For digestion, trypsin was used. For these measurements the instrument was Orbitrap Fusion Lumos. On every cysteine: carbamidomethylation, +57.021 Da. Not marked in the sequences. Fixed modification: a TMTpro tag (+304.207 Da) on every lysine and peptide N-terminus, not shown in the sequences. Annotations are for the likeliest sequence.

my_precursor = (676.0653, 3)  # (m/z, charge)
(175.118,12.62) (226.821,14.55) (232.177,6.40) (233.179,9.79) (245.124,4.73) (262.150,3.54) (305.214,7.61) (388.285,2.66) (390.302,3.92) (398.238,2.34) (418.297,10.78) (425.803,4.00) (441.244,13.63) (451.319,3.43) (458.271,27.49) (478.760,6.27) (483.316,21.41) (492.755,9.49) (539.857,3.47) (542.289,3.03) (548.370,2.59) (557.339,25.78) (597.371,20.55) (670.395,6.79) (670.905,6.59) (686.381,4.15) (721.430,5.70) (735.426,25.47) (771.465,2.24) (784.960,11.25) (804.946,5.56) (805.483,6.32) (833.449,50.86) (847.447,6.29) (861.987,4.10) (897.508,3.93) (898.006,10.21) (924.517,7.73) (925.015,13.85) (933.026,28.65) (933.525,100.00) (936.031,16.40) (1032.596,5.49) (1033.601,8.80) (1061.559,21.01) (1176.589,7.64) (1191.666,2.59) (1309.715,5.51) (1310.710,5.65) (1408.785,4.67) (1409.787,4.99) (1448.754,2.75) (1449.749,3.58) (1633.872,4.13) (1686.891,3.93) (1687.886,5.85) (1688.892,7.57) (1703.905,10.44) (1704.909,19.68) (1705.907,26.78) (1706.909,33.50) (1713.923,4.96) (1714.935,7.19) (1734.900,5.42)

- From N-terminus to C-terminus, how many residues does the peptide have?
  Its length is 12 residues.

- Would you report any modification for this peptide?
  None to report.

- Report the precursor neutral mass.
  The m/z less the proton mass (1.00728), all multiplied by 3, is 2025.174 Da.

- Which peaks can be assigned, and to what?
    175.118 y1 +R
  262.150 y2 +S
  458.271 y4 +PV
  557.339 y5 +V
  686.381 y6 +E
  833.449 y7 +F
  1061.559 y9 +LD
  1176.589 y10 +D
  804.946 y11(2+) +K
  418.297 b1 +L
  425.803 b2(2+) +K
  483.316 b3(2+) +D
  539.857 b4(2+) +L
  597.371 b5(2+) +D
  670.905 b6(2+) +F
  735.426 b7(2+) +E
  784.960 b8(2+) +V
  245.124 y2-NH3
  441.244 y4-NH3
  390.302 a1
  305.214 whole tag

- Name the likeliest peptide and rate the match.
  LKDLDFEVPVSR (firm, 99%)

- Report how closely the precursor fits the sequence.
  m/z calculated: 676.0658. Resulting error: -0.7 ppm.